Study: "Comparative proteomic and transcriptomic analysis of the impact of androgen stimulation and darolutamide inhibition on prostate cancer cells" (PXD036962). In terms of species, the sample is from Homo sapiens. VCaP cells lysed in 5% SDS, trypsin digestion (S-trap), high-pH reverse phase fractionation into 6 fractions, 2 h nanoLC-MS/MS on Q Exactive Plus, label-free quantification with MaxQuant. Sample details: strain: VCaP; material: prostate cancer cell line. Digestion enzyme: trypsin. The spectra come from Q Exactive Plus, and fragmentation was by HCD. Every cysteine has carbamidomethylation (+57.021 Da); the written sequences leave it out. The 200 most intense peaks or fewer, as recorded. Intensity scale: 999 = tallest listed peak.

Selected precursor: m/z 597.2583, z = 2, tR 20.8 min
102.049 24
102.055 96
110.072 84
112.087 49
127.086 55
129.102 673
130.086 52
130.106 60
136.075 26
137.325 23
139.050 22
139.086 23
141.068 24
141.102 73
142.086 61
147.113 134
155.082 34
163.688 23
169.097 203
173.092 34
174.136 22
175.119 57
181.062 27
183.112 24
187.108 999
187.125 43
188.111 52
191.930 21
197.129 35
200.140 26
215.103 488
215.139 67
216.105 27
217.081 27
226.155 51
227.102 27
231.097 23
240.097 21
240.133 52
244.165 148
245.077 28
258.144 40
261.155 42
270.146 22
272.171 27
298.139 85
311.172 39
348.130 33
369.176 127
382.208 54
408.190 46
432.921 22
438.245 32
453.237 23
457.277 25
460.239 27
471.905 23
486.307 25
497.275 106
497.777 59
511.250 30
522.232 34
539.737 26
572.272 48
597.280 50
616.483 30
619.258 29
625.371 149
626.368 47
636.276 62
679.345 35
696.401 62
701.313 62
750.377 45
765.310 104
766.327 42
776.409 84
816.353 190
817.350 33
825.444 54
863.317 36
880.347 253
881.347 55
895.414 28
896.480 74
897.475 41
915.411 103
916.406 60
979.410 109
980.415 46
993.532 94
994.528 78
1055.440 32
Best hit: DVVDENNM[+15.9949]NK, very high, 99%
PTMs: oxidation on M8
Molecular formula: C46H76N14O21S
Monoisotopic mass: 1192.5030 Da
Backbone bonds with an ion: 9 of 9
Protein match: Neurofibromin (NF1, P21359)
Protein positions: 287-296
Species: Homo sapiens
Neutral mass: 1192.502 Da
Order not shown by the fragments: none
Annotation: y1 at 147.113 | y2 at 261.155 | y3 at 408.190 | y4 at 522.232 | y5 at 636.276 | y6 at 765.310 | y7 at 880.347 | y8 at 979.410 | y9²⁺ at 539.737 | b2 at 215.103 | y1-H2O at 129.102 | y1-NH3 at 130.086 | y7-NH3 at 863.317 | y8-CH4SO at 915.411 | a2 at 187.108 | imm. E at 102.055 | y1-H2O+i at 130.106 | a2+i at 188.111 | b2+i at 216.105 | y7+i at 881.347 | y8-CH4SO+i at 916.406 | y8+i at 980.415